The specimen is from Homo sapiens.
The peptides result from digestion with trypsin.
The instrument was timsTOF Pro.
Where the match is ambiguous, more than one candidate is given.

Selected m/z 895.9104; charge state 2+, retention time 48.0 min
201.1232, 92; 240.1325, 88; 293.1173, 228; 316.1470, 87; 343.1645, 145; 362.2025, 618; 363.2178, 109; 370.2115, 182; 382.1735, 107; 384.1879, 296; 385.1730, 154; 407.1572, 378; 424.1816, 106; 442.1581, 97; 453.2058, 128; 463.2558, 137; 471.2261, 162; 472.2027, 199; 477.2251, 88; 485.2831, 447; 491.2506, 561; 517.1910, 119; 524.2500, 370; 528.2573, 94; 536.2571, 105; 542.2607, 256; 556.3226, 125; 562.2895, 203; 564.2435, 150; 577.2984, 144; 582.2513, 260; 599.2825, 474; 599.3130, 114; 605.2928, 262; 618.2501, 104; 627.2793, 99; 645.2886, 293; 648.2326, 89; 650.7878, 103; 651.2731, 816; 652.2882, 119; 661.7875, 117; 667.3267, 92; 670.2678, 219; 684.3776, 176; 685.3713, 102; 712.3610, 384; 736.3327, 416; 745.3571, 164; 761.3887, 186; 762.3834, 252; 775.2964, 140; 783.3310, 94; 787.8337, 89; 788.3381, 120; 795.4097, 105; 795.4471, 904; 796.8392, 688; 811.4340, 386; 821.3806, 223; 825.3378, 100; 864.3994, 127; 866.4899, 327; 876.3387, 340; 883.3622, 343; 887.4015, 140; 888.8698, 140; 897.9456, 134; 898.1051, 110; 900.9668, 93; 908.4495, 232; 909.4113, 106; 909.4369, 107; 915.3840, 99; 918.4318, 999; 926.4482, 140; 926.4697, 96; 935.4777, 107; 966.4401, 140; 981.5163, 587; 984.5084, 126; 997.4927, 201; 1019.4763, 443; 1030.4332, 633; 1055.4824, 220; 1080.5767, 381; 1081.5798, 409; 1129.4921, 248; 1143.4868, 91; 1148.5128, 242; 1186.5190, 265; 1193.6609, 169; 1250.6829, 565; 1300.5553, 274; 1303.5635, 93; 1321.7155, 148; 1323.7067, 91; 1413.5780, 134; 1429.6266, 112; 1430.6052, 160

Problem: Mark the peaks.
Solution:
- 562.29: y6
- 736.33: y7
- 883.36: y8
- 1030.43: y9
- 1129.49: y10
- 1186.52: y11
- 650.79: y12 2+
- 796.84: y14 2+
- 362.20: b3
- 491.25: b4
- 605.29: b5
- 761.39: b7
- 908.45: b8
- 1055.48: b9
- 1300.56: b11
- 1429.63: b12
- 966.44: y9-CH4SO
- 787.83: y14-H2O 2+
- 788.34: y14-NH3 2+
- 645.29: b6-NH3
- 463.26: a4
- 577.30: a5
- 887.40: p-NH3 2+
- 407.16: internal YEN

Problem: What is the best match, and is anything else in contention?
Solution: VVYENGVFM[+15.9949]C[+71.0371]AEGTGK, 0.99

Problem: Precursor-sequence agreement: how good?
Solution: The mass error is +2.6 ppm, as the calculated m/z is 895.9080.

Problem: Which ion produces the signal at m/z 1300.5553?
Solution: Ion: b11. m/z: 1300.5553. Corresponds to the first 11 residues (VVYENGVFMCA), charge 1+.